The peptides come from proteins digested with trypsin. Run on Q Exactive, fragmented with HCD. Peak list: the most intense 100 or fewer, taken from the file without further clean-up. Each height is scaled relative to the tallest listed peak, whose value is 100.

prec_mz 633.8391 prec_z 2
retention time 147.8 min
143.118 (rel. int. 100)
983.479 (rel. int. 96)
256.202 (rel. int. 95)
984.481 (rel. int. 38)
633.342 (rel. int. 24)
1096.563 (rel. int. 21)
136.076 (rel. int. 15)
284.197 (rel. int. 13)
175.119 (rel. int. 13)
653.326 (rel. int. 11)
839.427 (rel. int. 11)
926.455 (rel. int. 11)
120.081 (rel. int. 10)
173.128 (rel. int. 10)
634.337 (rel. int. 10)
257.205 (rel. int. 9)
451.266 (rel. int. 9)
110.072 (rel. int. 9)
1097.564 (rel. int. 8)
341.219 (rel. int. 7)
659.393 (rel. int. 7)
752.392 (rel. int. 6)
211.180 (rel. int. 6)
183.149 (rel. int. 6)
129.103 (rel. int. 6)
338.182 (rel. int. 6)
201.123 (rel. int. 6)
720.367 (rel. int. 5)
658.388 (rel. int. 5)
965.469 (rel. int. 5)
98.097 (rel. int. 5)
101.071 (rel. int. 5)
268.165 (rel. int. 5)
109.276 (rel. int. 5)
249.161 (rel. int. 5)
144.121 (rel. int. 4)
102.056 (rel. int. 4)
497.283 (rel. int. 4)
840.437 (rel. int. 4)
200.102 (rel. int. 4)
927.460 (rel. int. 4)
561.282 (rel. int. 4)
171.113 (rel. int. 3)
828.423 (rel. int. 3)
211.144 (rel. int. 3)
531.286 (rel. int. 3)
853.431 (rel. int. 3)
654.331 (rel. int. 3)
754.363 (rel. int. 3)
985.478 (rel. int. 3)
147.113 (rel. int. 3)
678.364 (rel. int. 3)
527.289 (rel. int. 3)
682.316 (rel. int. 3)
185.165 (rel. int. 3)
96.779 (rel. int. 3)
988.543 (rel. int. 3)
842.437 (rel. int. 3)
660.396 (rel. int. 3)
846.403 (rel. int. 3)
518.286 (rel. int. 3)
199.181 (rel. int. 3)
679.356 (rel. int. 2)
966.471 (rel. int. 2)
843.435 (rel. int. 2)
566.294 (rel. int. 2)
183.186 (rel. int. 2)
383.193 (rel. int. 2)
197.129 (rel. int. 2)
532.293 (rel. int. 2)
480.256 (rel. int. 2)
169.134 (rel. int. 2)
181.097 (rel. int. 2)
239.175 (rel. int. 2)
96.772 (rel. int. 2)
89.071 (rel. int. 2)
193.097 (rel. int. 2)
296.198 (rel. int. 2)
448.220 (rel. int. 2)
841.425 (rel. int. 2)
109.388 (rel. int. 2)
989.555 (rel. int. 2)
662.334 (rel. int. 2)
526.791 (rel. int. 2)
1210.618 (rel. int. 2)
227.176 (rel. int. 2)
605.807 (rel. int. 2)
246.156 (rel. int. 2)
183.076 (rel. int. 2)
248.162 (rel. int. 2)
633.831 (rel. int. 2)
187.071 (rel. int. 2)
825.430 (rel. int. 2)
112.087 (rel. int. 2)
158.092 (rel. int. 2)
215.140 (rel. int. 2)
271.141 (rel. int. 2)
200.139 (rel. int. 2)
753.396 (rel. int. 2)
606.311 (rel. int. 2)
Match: [Carbamidomethyl]-LLGSSVSDYIR
Probability: 80%
Precursor neutral mass: 1265.664 Da
Peak labels: [(112.087, "imm(R-NH3)"), (136.076, "imm(Y)"), (143.118, "a1"), (144.121, "a1 iso1"), (158.092, "y1-NH3"), (171.113, "b1"), (175.119, "y1"), (256.202, "a2"), (257.205, "a2 iso1"), (284.197, "b2"), (341.219, "b3"), (451.266, "y3"), (566.294, "y4"), (653.326, "y5"), (654.331, "y5 iso1"), (752.392, "y6"), (753.396, "y6 iso1"), (839.427, "y7"), (840.437, "y7 iso1"), (926.455, "y8"), (927.460, "y8 iso1"), (965.469, "y9-H2O"), (966.471, "y9-H2O iso1"), (983.479, "y9"), (984.481, "y9 iso1"), (985.478, "y9 iso2"), (1096.563, "y10"), (1097.564, "y10 iso1")]